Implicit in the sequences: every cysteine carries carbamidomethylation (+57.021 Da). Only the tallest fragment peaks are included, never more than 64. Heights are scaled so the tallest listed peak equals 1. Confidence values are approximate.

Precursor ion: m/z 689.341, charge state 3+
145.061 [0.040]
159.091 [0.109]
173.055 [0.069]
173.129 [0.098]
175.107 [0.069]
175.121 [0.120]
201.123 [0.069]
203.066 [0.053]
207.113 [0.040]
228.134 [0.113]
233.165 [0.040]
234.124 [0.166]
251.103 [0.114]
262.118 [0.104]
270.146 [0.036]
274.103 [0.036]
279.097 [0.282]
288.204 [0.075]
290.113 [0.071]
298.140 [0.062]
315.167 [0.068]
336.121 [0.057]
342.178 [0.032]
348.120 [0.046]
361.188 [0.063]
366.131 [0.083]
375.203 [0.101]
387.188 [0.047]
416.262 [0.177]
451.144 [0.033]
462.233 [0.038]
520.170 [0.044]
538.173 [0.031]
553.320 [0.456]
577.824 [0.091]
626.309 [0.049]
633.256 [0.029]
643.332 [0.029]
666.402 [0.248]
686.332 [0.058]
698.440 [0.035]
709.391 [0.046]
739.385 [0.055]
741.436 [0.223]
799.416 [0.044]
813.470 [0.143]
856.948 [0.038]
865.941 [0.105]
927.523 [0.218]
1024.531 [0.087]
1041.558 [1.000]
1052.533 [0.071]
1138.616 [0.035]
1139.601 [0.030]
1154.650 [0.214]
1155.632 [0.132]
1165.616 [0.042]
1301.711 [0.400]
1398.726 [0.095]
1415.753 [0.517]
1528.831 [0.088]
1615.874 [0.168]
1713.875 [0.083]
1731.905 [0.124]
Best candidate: GDYDSINFINNFLHQIR
Estimated probability: 99%
Mods: none; Formula: C93H136N26O28; Calculated mass: 2065.0017 Da; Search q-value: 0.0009; Residues the ladder does not order: G1-D2
Fragment annotation: y1 (175.121), y2 (288.204), y3 (416.262), y4 (553.320), y5 (666.402), y6 (813.470), y7 (927.523), y8 (1041.558), y9 (1154.650), y9++ (577.824), y10 (1301.711), y11 (1415.753), y12 (1528.831), y13 (1615.874), y14++ (865.941), b2 (173.055), b3 (336.121), b4 (451.144), b5 (538.173), y8-NH3 (1024.531), y11-NH3 (1398.726), y14-NH3 (1713.875), y14-H2O++ (856.948), b5-H2O (520.170), b6-H2O (633.256), a2 (145.061), internal-SI-CO (173.129), internal-SI (201.123), internal-DS (203.066), internal-IN (228.134), internal-NF-CO (234.124), internal-DY-CO (251.103), internal-NF (262.118), internal-DY (279.097), internal-SIN (315.167), internal-INN (342.178), internal-YDS-H2O (348.120), internal-YDS (366.131), internal-INF (375.203), internal-SINF (462.233)

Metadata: The sample was obtained from Pseudomonas aeruginosa BWHPSA046. Conditions of this sample: strain: PAO1; material: total cell lysate; extract: streptavidin enrichment of desthiobiotin-clicked proteins. Digestion was done with trypsin. Measurements were performed with Q Exactive Plus as the instrument. The software merged each recognised isotope cluster into one peak at charge 1.